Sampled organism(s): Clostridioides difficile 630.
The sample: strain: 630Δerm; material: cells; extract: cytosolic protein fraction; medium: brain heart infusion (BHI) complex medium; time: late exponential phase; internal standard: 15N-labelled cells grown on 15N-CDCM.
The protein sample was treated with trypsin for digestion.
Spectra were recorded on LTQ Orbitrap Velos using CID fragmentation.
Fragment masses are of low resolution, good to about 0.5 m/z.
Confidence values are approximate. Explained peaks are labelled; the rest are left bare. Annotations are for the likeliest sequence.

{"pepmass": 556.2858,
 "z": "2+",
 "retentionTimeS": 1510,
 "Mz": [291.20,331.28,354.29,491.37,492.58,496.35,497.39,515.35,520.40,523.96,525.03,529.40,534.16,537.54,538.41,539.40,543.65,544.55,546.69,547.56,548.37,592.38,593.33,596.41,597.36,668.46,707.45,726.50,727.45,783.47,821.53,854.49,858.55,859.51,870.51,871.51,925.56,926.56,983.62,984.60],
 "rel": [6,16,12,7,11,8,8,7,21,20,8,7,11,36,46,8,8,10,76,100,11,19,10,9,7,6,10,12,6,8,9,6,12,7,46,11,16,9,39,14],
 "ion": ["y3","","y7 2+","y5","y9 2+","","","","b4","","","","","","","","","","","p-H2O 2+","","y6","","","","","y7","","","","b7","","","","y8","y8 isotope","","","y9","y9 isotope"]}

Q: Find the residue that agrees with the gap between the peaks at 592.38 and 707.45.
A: For a gap of 115.07, the match is aspartate (D), with residue mass 115.03.

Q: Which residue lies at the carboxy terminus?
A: K (lysine).

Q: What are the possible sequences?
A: KLYDTAESGK (99%)

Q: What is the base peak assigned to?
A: The peak at m/z 547.56 comes from p-H2O 2+, that is, the whole peptide after loss of water.

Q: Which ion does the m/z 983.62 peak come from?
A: m/z 983.62 is y9: the last 9 residues (LYDTAESGK), charge 1+.

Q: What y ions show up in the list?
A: y3, y5, y6, y7, y8 and y9.

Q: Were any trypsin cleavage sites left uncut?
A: 1 (after K1).